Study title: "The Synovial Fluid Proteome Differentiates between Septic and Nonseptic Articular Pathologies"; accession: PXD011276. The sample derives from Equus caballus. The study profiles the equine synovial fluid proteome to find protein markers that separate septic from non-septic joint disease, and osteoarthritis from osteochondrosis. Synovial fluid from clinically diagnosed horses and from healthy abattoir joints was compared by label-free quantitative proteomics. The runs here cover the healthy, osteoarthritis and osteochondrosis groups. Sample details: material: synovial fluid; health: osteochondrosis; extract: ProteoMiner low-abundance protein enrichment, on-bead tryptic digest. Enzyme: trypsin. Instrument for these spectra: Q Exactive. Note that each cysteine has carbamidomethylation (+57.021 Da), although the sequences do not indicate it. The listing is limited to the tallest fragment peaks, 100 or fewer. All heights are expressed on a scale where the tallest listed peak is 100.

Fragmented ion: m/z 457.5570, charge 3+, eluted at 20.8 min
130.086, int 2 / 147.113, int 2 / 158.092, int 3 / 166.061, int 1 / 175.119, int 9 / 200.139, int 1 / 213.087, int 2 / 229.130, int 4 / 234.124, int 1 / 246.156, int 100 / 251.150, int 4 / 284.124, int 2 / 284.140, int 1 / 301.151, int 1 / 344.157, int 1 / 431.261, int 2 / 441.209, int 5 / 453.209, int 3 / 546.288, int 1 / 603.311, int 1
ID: LHSDIDSGDGNIK [90%]
Mods: none; Mass error: +1.3 ppm; Matched intensity: 11%; Backbone bonds with an ion: 6 of 12; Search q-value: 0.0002
Peaks accounted for:
y1-NH3	130.086
y1	147.113
b2	251.150
y4	431.261
b4	453.209
y5	546.288
y6	603.311